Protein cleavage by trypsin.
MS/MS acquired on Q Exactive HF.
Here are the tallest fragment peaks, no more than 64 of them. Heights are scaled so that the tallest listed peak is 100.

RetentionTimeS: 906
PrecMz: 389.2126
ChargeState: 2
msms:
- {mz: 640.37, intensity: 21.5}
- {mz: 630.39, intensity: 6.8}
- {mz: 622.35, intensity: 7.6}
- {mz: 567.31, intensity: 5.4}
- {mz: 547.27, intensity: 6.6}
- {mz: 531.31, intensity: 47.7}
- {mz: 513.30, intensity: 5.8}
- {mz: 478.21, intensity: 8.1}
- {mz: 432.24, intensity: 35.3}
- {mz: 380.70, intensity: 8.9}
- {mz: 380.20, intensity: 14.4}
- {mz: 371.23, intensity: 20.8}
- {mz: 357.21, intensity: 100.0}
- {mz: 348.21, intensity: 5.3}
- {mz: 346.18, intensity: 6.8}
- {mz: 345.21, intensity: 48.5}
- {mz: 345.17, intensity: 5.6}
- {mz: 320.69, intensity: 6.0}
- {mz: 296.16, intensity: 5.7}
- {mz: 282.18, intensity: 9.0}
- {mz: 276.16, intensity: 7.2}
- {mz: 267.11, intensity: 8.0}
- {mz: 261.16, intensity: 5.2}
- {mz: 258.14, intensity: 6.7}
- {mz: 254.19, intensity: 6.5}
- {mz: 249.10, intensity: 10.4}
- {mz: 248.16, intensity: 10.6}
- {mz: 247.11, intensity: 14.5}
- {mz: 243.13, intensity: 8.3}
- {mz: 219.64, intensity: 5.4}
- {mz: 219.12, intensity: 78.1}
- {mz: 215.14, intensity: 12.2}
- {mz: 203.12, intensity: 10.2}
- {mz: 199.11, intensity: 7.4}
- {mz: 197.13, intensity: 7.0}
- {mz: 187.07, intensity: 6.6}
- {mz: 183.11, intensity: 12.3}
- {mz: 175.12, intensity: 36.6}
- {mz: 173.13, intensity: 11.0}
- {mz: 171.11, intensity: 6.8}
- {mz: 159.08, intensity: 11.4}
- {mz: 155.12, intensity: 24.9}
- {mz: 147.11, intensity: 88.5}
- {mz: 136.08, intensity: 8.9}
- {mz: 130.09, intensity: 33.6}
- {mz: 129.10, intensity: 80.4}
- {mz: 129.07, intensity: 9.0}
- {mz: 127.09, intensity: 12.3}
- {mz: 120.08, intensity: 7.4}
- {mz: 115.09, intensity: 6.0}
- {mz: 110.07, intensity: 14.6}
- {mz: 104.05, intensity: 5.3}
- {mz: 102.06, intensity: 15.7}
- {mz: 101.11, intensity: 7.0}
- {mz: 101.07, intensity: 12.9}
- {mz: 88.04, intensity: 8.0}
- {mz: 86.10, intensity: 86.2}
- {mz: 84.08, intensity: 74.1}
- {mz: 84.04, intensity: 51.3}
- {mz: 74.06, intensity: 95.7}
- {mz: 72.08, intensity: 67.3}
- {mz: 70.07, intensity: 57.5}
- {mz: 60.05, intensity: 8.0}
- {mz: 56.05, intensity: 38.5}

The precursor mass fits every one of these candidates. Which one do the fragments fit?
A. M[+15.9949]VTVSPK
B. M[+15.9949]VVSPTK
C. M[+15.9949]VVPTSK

Answer: B

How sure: 99%
Fragment ions: immonium S at 60.05; immonium P at 70.07; immonium V at 72.08; immonium T at 74.06; immonium K-NH3 at 84.08; immonium K at 101.11; immonium M at 104.05; y1-H2O at 129.10; y1-NH3 at 130.09; y1 at 147.11; b2-CH4SO at 183.11; a2 at 219.12; b2 at 247.11; y2 at 248.16; b3-CH4SO at 282.18; y3 at 345.21; b3 at 346.18; precursor-CH4SO++ at 357.21; precursor-H2O++ at 380.20; precursor-NH3++ at 380.70; y4 at 432.24; y5-H2O at 513.30; y5 at 531.31; b6-CH4SO at 567.31; y6 at 630.39